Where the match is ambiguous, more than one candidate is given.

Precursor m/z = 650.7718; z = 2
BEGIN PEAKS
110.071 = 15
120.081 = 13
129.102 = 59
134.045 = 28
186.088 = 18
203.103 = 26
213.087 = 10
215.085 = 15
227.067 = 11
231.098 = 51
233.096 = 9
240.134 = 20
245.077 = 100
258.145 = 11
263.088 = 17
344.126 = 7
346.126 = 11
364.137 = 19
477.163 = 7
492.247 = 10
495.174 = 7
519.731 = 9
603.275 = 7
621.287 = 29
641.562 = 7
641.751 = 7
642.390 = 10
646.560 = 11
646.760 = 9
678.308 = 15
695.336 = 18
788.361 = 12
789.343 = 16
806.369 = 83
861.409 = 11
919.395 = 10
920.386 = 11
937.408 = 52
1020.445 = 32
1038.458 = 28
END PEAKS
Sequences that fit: {"KESFEGQMTED": "99%"}
PTMs: none
Elemental formula: C53H81N13O23S
Calculated monoisotopic mass: 1299.5289 Da
Precursor mass error: +0.1 ppm
Backbone bonds with an ion: 8 of 10
Protein match: Proteasome subunit alpha type-2 (PSMA2, P25787)
Location: 196-206
Organism: Homo sapiens
Order not fixed by the main ion series: K1-E2, S3-F4
Assignments: 134.045 = y1+ | 263.088 = y2+ | 364.137 = y3+ | 495.174 = y4+ | 258.145 = b2+ | 492.247 = b4+ | 621.287 = b5+ | 678.308 = b6+ | 806.369 = b7+ | 937.408 = b8+ | 1038.458 = b9+ | 519.731 = b9++ | 245.077 = y2-H2O+ | 346.126 = y3-H2O+ | 477.163 = y4-H2O+ | 240.134 = b2-H2O+ | 603.275 = b5-H2O+ | 788.361 = b7-H2O+ | 789.343 = b7-NH3+ | 919.395 = b8-H2O+ | 920.386 = b8-NH3+ | 1020.445 = b9-H2O+ | 186.088 = GQ internal | 203.103 = TE-CO internal | 213.087 = TE-H2O internal | 215.085 = MT-H2O internal | 231.098 = TE internal | 233.096 = MT internal | 120.081 = imm. F

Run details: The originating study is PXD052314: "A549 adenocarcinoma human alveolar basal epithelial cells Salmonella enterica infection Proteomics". Organisms in this study: Escherichia coli and Homo sapiens. The sample: strain: A549; material: cells. Protease digestion: not performed. Mass spectrometer Orbitrap Exploris 480, fragmentation HCD.